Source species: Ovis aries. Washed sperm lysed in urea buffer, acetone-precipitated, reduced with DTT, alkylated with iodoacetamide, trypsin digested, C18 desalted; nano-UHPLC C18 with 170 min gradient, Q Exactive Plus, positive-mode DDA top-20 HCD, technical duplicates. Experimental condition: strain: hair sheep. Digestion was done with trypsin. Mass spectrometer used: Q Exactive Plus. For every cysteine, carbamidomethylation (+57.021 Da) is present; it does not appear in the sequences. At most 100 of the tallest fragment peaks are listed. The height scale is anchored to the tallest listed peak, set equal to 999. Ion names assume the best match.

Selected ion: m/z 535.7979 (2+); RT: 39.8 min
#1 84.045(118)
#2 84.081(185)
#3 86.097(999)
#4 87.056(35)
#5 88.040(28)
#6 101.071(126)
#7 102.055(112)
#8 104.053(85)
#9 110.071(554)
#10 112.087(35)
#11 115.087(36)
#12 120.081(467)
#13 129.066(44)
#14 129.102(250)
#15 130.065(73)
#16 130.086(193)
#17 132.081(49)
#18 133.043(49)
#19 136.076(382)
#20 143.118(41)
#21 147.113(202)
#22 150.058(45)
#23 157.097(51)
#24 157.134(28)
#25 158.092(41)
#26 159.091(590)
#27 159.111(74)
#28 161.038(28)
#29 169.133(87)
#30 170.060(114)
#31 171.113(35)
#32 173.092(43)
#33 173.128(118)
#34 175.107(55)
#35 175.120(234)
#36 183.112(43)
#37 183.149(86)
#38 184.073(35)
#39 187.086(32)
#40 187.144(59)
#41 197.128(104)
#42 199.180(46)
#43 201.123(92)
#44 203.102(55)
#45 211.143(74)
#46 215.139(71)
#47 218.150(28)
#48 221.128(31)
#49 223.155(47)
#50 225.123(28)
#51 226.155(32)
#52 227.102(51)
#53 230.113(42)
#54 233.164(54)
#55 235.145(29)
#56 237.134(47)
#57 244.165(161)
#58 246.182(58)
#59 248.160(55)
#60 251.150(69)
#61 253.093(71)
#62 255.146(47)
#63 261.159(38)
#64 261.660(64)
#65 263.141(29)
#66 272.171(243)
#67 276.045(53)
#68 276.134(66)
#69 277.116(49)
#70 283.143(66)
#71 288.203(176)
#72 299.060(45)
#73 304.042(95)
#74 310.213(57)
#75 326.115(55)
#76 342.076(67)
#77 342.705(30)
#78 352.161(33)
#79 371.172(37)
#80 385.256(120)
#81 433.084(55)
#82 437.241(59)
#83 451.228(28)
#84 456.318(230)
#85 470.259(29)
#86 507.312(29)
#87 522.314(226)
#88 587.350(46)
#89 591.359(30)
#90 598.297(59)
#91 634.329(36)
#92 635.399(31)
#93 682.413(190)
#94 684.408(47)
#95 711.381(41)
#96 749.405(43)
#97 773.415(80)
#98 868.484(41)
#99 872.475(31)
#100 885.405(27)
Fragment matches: imm(E-H2O) at 84.045 | imm(K-NH3) at 84.081 | imm(L/I) at 86.097 | imm(E) at 102.055 | y1-H2O at 129.102 | y1-NH3 at 130.086 | y1 at 147.113 | imm(W) at 159.091 | a2 at 175.107 | b2 at 203.102 | y2 at 246.182 | int PIV at 310.213 | b3-H2O at 371.172 | int PEPI at 437.241 | y4 at 456.318 | y6 at 682.413 | y7 at 868.484
Top candidate: TTWPEPIVK 65%
Measured neutral mass: 1069.581 Da